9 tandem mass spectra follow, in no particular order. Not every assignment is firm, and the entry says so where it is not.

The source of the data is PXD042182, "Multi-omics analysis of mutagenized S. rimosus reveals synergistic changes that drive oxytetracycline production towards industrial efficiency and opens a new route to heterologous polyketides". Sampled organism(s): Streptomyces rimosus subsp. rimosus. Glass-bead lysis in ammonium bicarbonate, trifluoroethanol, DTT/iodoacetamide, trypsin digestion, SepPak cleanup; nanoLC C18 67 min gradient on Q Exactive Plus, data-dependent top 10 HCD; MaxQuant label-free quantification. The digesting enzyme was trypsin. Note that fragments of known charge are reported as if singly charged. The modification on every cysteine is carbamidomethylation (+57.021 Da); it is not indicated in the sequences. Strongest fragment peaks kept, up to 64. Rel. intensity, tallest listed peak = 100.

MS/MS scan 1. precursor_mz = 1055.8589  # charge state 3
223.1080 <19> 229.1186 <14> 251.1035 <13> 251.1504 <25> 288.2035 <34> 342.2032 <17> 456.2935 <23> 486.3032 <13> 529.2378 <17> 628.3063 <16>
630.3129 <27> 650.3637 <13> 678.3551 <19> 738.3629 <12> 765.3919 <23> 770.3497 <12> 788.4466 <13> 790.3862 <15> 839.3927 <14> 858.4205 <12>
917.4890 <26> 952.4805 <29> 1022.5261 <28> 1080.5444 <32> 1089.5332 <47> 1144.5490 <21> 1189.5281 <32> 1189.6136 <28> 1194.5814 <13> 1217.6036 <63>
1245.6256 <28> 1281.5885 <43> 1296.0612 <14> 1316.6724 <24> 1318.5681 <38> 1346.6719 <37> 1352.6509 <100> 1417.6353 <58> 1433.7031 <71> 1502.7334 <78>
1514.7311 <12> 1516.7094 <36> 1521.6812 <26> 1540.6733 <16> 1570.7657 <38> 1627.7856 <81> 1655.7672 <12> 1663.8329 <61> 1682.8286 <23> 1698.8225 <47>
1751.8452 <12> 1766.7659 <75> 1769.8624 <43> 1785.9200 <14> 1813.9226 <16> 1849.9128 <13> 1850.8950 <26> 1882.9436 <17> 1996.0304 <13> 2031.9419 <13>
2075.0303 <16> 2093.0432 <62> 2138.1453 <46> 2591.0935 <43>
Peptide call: RGEADVPVQAGHVGEPTLPGGYVDYDLTPR, probability 90%
Elemental formula: C139H213N39O46
Share of listed intensity explained: 27%
Fragment ions: 486.3032 [y4] | 1352.6509 [y12] | 1663.8329 [y15] | 1849.9128 [y17] | 529.2378 [b5] | 628.3063 [b6] | 952.4805 [b9] | 1080.5444 [b11] | 1217.6036 [b12] | 1316.6724 [b13] | 1502.7334 [b15] | 1813.9226 [b18] | 1682.8286 [b17-H2O] | 1189.6136 [a12] | 1785.9200 [a18]

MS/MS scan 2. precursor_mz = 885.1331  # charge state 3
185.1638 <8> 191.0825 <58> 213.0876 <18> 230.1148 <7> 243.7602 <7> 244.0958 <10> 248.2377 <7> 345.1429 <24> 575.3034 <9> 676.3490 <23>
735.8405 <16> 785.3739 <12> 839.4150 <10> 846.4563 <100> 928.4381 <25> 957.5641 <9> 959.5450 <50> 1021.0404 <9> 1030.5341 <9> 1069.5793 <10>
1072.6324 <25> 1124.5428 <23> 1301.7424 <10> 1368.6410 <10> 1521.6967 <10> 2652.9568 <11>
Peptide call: IKETDEPDPVTQDILIGLTADLEK, probability 90%
Elemental formula: C116H193N27O43
Share of listed intensity explained: 62%
Fragment ions: 575.3034 [y5] | 676.3490 [y6] | 846.4563 [y8] | 959.5450 [y9] | 1072.6324 [y10] | 928.4381 [b8] | 1124.5428 [b10] | 839.4150 [b15-NH3^2+] | 213.0876 [internal PD] | 230.1148 [internal TQ] | 345.1429 [internal TQD]

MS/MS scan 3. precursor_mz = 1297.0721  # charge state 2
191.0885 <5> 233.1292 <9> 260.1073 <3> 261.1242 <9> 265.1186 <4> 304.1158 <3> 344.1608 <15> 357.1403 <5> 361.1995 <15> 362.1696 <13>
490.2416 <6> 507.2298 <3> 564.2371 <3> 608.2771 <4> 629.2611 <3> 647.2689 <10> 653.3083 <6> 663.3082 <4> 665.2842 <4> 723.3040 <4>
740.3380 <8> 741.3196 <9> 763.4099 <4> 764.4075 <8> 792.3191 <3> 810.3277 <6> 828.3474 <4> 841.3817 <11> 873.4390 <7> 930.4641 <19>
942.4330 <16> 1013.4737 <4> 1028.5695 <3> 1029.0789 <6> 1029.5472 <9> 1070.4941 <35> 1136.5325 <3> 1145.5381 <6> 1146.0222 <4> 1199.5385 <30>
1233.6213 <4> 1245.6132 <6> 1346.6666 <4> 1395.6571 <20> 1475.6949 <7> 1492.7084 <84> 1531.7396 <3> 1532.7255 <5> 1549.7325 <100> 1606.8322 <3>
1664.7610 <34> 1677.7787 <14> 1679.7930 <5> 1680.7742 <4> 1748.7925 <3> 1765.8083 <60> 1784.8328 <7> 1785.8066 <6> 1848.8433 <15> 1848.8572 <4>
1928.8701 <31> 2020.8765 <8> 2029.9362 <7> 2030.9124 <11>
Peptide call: SDTPYTYTDGPPVEGATTSYEWR, probability 99%
Elemental formula: C115H161N27O42
Share of listed intensity explained: 74%
Fragment ions: 361.1995 [y2] | 490.2416 [y3] | 653.3083 [y4] | 740.3380 [y5] | 841.3817 [y6] | 942.4330 [y7] | 1013.4737 [y8] | 1070.4941 [y9] | 1199.5385 [y10] | 1395.6571 [y12] | 1492.7084 [y13] | 1549.7325 [y14] | 1664.7610 [y15] | 1765.8083 [y16] | 1928.8701 [y17] | 2029.9362 [y18] | 304.1158 [b3] | 564.2371 [b5] | 665.2842 [b6] | 828.3474 [b7] | 723.3040 [y5-NH3] | 1475.6949 [y13-NH3] | 1531.7396 [y14-H2O] | 1532.7255 [y14-NH3] | 1748.7925 [y16-NH3] | 647.2689 [b6-H2O] | 810.3277 [b7-H2O] | 233.1292 [internal PY-CO] | 261.1242 [internal PY] | 265.1186 [internal YT] | 344.1608 [internal TPY-H2O] | 362.1696 [internal TPY]

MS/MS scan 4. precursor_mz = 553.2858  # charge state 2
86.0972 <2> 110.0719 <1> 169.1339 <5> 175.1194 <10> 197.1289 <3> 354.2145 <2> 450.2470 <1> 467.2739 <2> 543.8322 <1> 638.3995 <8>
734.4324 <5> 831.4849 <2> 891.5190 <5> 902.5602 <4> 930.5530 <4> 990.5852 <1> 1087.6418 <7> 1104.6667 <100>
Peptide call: STVDWSALAR, probability 60%
Fragment ions: 175.1194 [y1] | 450.2470 [y8-H2O^2+] | 86.0972 [immonium L/I]

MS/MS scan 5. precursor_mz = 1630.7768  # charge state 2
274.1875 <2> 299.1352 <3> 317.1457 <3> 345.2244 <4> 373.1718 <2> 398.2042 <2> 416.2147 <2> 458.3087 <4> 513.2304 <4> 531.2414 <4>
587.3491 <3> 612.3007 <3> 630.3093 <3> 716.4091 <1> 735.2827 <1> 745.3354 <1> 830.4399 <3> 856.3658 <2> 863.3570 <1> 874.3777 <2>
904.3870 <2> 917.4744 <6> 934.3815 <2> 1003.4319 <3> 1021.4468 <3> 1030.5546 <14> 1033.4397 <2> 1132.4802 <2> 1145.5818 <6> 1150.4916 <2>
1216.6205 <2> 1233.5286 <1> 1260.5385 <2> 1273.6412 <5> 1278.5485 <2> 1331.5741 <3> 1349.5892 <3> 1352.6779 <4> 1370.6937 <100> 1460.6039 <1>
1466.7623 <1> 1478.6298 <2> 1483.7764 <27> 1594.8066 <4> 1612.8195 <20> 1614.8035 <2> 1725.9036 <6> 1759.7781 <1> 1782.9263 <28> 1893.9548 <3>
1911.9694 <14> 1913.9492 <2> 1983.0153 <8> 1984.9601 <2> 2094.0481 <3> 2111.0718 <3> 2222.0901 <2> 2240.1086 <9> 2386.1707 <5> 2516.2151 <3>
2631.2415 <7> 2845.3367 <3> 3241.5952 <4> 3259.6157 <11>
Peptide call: SASAVDVDEFEQAEGLELPGADLSNEELAVR, probability 99%
Elemental formula: C138H218N36O55
Share of listed intensity explained: 90%
Fragment ions: 274.1875 [y2] | 345.2244 [y3] | 458.3087 [y4] | 587.3491 [y5] | 830.4399 [y7] | 917.4744 [y8] | 1030.5546 [y9] | 1145.5818 [y10] | 1216.6205 [y11] | 1273.6412 [y12] | 1370.6937 [y13] | 1483.7764 [y14] | 1612.8195 [y15] | 1725.9036 [y16] | 1782.9263 [y17] | 1911.9694 [y18] | 1983.0153 [y19] | 2111.0718 [y20] | 2240.1086 [y21] | 2516.2151 [y23] | 2631.2415 [y24] | 2845.3367 [y26] | 317.1457 [b4] | 416.2147 [b5] | 531.2414 [b6] | 630.3093 [b7] | 745.3354 [b8] | 874.3777 [b9] | 1021.4468 [b10] | 1150.4916 [b11] | 1278.5485 [b12] | 1349.5892 [b13] | 1478.6298 [b14] | 1352.6779 [y13-H2O] | 1466.7623 [y14-NH3] | 1594.8066 [y15-H2O] | 1893.9548 [y18-H2O] | 2094.0481 [y20-NH3] | 2222.0901 [y21-H2O] | 299.1352 [b4-H2O] | 398.2042 [b5-H2O] | 513.2304 [b6-H2O] | 612.3007 [b7-H2O] | 856.3658 [b9-H2O] | 1003.4319 [b10-H2O] | 1132.4802 [b11-H2O] | 1260.5385 [b12-H2O] | 1331.5741 [b13-H2O] | 1759.7781 [b17-H2O] | 373.1718 [internal SAVD]

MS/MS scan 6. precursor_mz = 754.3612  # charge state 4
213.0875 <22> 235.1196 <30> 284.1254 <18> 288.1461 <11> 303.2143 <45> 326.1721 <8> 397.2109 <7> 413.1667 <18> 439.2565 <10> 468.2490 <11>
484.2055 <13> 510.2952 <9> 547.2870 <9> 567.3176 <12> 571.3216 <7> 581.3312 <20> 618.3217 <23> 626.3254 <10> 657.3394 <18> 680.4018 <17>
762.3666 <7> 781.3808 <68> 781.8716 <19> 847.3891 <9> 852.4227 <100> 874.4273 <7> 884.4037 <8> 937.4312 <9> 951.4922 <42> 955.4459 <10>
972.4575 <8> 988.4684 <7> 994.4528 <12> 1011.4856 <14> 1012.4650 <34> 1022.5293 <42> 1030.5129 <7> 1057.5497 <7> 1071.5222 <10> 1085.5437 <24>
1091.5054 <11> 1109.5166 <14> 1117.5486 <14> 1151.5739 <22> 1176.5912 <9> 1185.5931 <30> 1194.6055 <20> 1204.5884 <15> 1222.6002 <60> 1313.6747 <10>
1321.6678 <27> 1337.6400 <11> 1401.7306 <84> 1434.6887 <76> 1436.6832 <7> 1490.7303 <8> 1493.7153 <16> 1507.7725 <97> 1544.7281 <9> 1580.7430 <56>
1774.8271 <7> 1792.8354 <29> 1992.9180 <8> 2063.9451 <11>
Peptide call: HPAGPGHTEAGPLVDGSPDAEAVAYAEDKR, probability 99%
Elemental formula: C129H196N38O46
Share of listed intensity explained: 66%
Fragment ions: 303.2143 [y2] | 547.2870 [y4] | 618.3217 [y5] | 781.3808 [y6] | 852.4227 [y7] | 951.4922 [y8] | 1022.5293 [y9] | 1151.5739 [y10] | 1337.6400 [y12] | 1434.6887 [y13] | 847.3891 [y16^2+] | 235.1196 [b2] | 884.4037 [b9] | 955.4459 [b10] | 1012.4650 [b11] | 1109.5166 [b12] | 1222.6002 [b13] | 1321.6678 [b14] | 1436.6832 [b15] | 1493.7153 [b16] | 1580.7430 [b17] | 1792.8354 [b19] | 1992.9180 [b21] | 2063.9451 [b22] | 288.1461 [b3-H2O] | 937.4312 [b10-H2O] | 994.4528 [b11-H2O] | 1091.5054 [b12-H2O] | 1204.5884 [b13-H2O] | 781.8716 [b17-H2O^2+] | 1774.8271 [b19-H2O] | 1194.6055 [a13] | 213.0875 [internal PD] | 284.1254 [internal PDA] | 413.1667 [internal PDAE] | 484.2055 [internal PDAEA]

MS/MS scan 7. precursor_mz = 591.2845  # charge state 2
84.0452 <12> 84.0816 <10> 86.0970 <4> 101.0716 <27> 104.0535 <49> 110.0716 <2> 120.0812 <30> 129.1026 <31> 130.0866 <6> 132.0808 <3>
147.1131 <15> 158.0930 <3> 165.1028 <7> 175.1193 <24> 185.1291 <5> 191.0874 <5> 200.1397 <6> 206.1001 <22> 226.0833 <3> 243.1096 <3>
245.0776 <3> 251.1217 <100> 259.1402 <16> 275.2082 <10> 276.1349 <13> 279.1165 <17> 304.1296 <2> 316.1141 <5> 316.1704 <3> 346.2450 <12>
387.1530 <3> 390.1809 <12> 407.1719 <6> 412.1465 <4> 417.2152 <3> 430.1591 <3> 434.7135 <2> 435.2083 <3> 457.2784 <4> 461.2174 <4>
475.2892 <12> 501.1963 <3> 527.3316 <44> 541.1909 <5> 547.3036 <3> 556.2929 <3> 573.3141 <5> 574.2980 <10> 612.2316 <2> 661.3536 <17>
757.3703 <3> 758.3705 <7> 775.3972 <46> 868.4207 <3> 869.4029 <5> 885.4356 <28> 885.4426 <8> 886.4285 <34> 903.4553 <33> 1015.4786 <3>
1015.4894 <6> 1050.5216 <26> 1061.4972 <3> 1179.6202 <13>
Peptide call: MFQNADEAKK, probability 99%
Elemental formula: C50H80N14O17S
Share of listed intensity explained: 70%
Fragment ions: 147.1131 [y1] | 275.2082 [y2] | 346.2450 [y3] | 475.2892 [y4] | 661.3536 [y6] | 775.3972 [y7] | 903.4553 [y8] | 1050.5216 [y9] | 279.1165 [b2] | 407.1719 [b3] | 129.1026 [y1-H2O] | 130.0866 [y1-NH3] | 457.2784 [y4-H2O] | 758.3705 [y7-NH3] | 885.4426 [y8-H2O] | 886.4285 [y8-NH3] | 251.1217 [a2] | 200.1397 [internal AK] | 243.1096 [internal QN] | 245.0776 [internal DE] | 276.1349 [internal FQ] | 316.1141 [internal ADE] | 387.1530 [internal ADEA] | 390.1809 [internal FQN] | 430.1591 [internal NADE] | 461.2174 [internal FQNA] | 84.0452 [immonium E-H2O] | 84.0816 [immonium K-NH3] | 101.0716 [immonium Q] | 104.0535 [immonium M] | 120.0812 [immonium F]

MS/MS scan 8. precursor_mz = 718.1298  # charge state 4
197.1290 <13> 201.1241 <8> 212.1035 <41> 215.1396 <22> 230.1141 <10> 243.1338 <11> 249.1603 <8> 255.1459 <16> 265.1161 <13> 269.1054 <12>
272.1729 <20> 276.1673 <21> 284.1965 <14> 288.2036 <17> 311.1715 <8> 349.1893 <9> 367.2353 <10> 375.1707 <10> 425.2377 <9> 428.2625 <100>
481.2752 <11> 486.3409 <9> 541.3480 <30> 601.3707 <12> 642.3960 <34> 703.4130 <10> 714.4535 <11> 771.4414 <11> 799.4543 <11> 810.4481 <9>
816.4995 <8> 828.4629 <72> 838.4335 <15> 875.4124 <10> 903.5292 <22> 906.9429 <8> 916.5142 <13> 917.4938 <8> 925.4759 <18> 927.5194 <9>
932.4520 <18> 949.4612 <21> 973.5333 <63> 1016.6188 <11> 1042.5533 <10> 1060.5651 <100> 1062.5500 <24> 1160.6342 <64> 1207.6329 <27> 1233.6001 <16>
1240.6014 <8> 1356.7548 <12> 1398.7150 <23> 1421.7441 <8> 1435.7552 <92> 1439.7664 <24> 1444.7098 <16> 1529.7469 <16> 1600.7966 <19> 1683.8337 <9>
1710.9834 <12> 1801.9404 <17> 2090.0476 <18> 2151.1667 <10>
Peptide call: AVLTNPAISSNPQHPGFPNVGETIGVPR, probability 90%
Elemental formula: C127H201N37O39
Share of listed intensity explained: 29%
Fragment ions: 272.1729 [y2] | 428.2625 [y4] | 541.3480 [y5] | 642.3960 [y6] | 771.4414 [y7] | 828.4629 [y8] | 1439.7664 [y14] | 1801.9404 [y17] | 2090.0476 [y20] | 284.1965 [b3] | 255.1459 [y2-NH3] | 810.4481 [y8-H2O] | 367.2353 [b4-H2O] | 481.2752 [b5-H2O] | 311.1715 [internal PNV]

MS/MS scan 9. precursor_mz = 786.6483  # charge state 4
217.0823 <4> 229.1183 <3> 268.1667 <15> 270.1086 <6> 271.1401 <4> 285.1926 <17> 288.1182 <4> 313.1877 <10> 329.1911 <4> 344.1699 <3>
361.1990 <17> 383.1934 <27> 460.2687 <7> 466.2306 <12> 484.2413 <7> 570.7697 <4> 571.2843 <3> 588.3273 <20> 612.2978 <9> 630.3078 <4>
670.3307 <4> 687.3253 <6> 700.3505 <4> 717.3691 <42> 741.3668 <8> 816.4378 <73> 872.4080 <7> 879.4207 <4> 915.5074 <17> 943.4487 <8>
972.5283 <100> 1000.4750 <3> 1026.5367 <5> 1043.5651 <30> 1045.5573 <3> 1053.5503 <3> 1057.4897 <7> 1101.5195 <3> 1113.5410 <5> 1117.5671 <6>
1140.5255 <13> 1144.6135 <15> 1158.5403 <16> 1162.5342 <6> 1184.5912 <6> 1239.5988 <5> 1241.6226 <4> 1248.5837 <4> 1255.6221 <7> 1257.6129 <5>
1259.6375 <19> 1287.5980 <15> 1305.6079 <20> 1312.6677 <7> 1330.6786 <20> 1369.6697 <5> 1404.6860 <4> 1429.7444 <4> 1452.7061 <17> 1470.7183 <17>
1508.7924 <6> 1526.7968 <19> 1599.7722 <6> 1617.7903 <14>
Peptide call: AAAVGGFTAVHAMANTFPVADTAGVVEQVWR, probability 99%
Elemental formula: C141H215N39O41S
Share of listed intensity explained: 74%
Fragment ions: 361.1990 [y2] | 460.2687 [y3] | 588.3273 [y4] | 717.3691 [y5] | 816.4378 [y6] | 915.5074 [y7] | 972.5283 [y8] | 1043.5651 [y9] | 1144.6135 [y10] | 1259.6375 [y11] | 1330.6786 [y12] | 1429.7444 [y13] | 1526.7968 [y14] | 313.1877 [b4] | 1053.5503 [b12] | 1184.5912 [b13] | 1255.6221 [b14] | 1369.6697 [b15] | 1470.7183 [b16] | 1617.7903 [b17] | 344.1699 [y2-NH3] | 1026.5367 [y9-NH3] | 1241.6226 [y11-H2O] | 1312.6677 [y12-H2O] | 1508.7924 [y14-H2O] | 1452.7061 [b16-H2O] | 1599.7722 [b17-H2O] | 285.1926 [a4] | 217.0823 [internal DT] | 229.1183 [internal VE] | 268.1667 [internal PVA] | 270.1086 [internal ADT-H2O] | 288.1182 [internal ADT] | 383.1934 [internal PVAD] | 484.2413 [internal PVADT]